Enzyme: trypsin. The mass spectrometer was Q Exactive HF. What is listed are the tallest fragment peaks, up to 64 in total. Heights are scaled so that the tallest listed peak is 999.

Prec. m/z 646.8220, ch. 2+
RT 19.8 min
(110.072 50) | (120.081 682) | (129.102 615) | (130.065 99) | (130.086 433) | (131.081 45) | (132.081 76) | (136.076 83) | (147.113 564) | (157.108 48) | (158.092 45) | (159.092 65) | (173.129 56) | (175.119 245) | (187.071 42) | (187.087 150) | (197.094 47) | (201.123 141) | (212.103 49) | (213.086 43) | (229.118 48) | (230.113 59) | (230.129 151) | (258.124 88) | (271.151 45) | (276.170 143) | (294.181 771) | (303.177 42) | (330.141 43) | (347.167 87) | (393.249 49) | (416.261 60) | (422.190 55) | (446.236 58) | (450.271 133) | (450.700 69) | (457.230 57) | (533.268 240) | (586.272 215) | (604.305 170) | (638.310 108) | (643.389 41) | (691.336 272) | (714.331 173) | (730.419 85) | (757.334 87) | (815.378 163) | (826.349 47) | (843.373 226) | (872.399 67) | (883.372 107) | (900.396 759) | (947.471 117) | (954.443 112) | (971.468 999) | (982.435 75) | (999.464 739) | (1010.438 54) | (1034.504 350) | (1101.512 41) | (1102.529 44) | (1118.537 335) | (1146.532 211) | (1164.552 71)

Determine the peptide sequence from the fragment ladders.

The precursor has m/z 646.8220 and charge 2+, which gives a neutral mass of 1291.629 Da.

The y-ion series, read from the C-terminus, with a start of 19.018 (water plus a proton):
y1 147.113: +128.095 = K
y2 294.181: +147.068 = F
y3 393.249: +99.068 = V
y4 450.271: +57.022 = G
Subtracting the last y ion from MH+: 842.37 = a stretch of undetermined residues

The b-ion series, read from the N-terminus, with a start of 1.007 (one proton):
b2 271.151: +270.144 = a gap that fits N + R (order open)
b3 457.230: +186.079 = W
b4 586.272: +129.042 = E
b5 714.331: +128.059 = Q
b6 843.373: +129.042 = E
b7 900.396: +57.023 = G
b8 999.464: +99.068 = V
b9 1146.532: +147.068 = F
Delta mass, final b ion to full peptide (MH+ minus water): 128.09 = K

What the steps support is <gap 270.144>WEQEGVFK; they leave the rest open.

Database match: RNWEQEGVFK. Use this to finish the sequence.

The gap of 270.144 is RN, calculated 270.144.
The peptide's calculated mass is 1291.631 Da.

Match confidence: 0.99
Fragment annotation:
- 120.081: immonium F
- 129.102: y1-18
- 130.086: y1-17
- 147.113: y1
- 159.092: immonium W
- 187.071: EG internal
- 271.151: b2
- 276.170: y2-18
- 294.181: y2
- 393.249: y3
- 422.190: b6^2
- 450.271: y4
- 450.700: b7^2
- 457.230: b3
- 586.272: b4
- 638.310: precursor-17^2
- 714.331: b5
- 815.378: a6
- 826.349: b6-17
- 843.373: b6
- 872.399: a7
- 883.372: b7-17
- 900.396: b7
- 971.468: a8
- 982.435: b8-17
- 999.464: b8
- 1118.537: a9
- 1146.532: b9